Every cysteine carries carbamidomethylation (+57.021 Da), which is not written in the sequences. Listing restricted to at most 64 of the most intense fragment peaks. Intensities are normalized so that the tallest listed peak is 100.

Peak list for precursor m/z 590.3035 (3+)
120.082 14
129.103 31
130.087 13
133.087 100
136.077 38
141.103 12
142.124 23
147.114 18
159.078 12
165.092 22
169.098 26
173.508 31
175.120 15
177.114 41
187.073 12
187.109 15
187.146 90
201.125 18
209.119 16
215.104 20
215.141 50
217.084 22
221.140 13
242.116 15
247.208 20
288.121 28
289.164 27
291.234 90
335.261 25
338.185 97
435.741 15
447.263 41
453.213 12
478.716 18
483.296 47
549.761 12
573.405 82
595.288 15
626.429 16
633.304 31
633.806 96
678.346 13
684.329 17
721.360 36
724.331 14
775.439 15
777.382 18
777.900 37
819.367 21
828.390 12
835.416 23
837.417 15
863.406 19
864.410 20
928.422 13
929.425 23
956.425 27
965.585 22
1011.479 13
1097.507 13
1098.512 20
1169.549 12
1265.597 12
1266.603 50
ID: VDLSTALIHGDDKDNR
Assignment confidence: 90%
Mods: none; Backbone bonds with an ion: 7 of 15; Protein: Uncharacterized trans-sulfuration enzyme YHR112C (YHR112C, P38716); Location: 2-17; Organism: Saccharomyces cerevisiae; Measured neutral mass: 1767.889 Da; Residues the ladder does not order: S4-I8, G10-D14
Interpreted peaks:
y14^2	777.900
y13^2	721.360
y8	956.425
y2	289.164
y15^2	835.416
y7	819.367
b2	215.104
y8^2	478.716
a2	187.109
y1	175.120
Likely interfering peptide: ITDATPASFSSHVDYR (3+), giving b2 215.141, y2 338.185, y3 453.213, y7 863.406, y9 1097.507, y11 1265.597

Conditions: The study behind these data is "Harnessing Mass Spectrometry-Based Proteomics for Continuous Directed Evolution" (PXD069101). The sample was obtained from Saccharomyces cerevisiae. Recorded for this sample: method: nano C18 LC, Orbitrap Fusion DDA, label-free. The protease here was trypsin. Spectra were acquired by HCD fragmentation.